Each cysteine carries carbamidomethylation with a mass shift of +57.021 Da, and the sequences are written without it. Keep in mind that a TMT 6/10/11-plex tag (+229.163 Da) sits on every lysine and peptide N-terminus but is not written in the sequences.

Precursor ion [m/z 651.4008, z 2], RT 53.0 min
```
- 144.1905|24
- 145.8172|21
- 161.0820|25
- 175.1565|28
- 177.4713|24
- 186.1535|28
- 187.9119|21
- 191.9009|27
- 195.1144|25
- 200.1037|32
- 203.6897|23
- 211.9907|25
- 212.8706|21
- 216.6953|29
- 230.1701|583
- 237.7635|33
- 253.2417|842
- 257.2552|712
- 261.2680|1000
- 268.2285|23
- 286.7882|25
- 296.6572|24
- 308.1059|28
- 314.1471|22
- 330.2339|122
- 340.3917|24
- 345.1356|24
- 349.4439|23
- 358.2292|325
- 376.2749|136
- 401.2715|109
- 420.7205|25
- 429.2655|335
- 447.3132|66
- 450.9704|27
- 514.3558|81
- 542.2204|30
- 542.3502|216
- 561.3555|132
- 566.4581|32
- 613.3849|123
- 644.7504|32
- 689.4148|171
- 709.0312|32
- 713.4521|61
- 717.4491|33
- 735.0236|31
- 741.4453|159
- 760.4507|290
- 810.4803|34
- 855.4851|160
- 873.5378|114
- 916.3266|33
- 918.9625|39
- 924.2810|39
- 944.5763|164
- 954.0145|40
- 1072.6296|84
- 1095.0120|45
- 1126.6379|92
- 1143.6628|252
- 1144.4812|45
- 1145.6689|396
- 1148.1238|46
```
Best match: QAIAQNAK
Reliability: confident
Mods: only the fixed ones | Precursor error: +0.1 ppm | Backbone bonds with an ion: 7 of 7 | Measured neutral mass: 1300.787 Da
Identified fragments:
y1	376.2749
y2	447.3132
y3	561.3555
y4	689.4148
y5	760.4507
y6	873.5378
y7	944.5763
b1	358.2292
b2	429.2655
b3	542.3502
b4	613.3849
b5	741.4453
b6	855.4851
a1	330.2339
a2	401.2715
a3	514.3558
a5	713.4521
AQN internal	314.1471
intact tag	230.1701

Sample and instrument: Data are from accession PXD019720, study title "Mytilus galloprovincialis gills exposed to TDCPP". Sample origin: Mytilus galloprovincialis. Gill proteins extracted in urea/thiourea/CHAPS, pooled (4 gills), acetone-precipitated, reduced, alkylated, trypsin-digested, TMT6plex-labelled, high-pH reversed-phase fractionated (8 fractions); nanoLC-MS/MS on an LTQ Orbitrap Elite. Recorded for this sample: run type: fraction series; material: gills; mixed conditions: control, solvent control (acetone) and TDCPP 10 µg/L at 7 and 28 days; extract: high pH reversed-phase peptide fraction; fraction: fraction 5. The enzyme used for digestion was trypsin. Instrument: LTQ Orbitrap Elite.